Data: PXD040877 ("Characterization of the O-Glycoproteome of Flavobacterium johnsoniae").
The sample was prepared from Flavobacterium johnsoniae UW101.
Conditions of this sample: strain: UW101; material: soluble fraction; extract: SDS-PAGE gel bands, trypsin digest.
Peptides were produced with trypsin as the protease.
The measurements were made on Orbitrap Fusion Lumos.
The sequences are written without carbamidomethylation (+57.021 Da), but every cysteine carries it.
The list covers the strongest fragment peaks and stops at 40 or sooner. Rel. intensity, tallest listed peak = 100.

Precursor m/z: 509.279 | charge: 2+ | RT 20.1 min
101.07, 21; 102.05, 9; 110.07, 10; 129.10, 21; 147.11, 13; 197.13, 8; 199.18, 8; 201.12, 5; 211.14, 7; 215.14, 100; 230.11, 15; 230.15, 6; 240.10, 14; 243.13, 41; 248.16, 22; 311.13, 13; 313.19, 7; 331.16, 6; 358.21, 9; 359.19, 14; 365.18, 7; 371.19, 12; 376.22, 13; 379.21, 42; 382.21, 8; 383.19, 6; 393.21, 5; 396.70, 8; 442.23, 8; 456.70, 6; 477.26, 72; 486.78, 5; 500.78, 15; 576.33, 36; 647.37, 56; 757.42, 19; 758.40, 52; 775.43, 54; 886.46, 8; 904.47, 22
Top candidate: LEQAVTQTK
Confidence: 0.99
Mods: none
Chemical formula: C43H76N12O16
Monoisotopic mass: 1016.5502 Da
Intensity explained: 84%
Cleavages seen: 8 of 8
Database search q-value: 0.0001
Order not fixed by the main ion series: none
What each peak is: imm. Q = 101.07; imm. E = 102.05; y1-H2O = 129.10; y1 = 147.11; int. VT = 201.12; a2 = 215.14; int. TQ = 230.11; y2-H2O = 230.15; b2 = 243.13; y2 = 248.16; int. TQT = 331.16; y3-H2O = 358.21; y3-NH3 = 359.19; b3 = 371.19; y3 = 376.22; y7-H2O 2+ = 379.21; b4 = 442.23; y4 = 477.26; y5 = 576.33; y6 = 647.37; y7-H2O = 757.42; y7-NH3 = 758.40; y7 = 775.43; y8-H2O = 886.46; y8 = 904.47